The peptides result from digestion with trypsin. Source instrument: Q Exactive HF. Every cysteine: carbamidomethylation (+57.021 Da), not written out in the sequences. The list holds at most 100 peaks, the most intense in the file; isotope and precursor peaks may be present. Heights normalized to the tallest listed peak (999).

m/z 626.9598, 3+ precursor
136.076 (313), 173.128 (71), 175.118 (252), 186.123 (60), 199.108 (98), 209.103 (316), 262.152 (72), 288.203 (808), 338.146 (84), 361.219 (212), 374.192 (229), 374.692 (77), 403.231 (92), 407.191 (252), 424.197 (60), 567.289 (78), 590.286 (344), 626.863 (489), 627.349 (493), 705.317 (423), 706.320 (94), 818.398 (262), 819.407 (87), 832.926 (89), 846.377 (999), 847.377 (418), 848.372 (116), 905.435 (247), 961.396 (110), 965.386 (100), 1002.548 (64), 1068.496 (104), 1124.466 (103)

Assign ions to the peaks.
175.118 -> y1, 262.152 -> y2, 361.219 -> y3, 590.286 -> y5, 705.317 -> y6, 818.398 -> y7, 905.435 -> y8, 1068.496 -> y9, 567.289 -> b5, 338.146 -> int AHE, 136.076 -> Y immonium, 706.320 -> y6 isotope, 819.407 -> y7 isotope

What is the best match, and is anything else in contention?
TKAHEPM(ox)YSIDNDVSR
Probability: 0.99

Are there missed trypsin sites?
Yes, 1: after K2.

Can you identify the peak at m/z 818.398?
The identity of the m/z 818.398 peak is y7: the last 7 residues (IDNDVSR), charge 1+.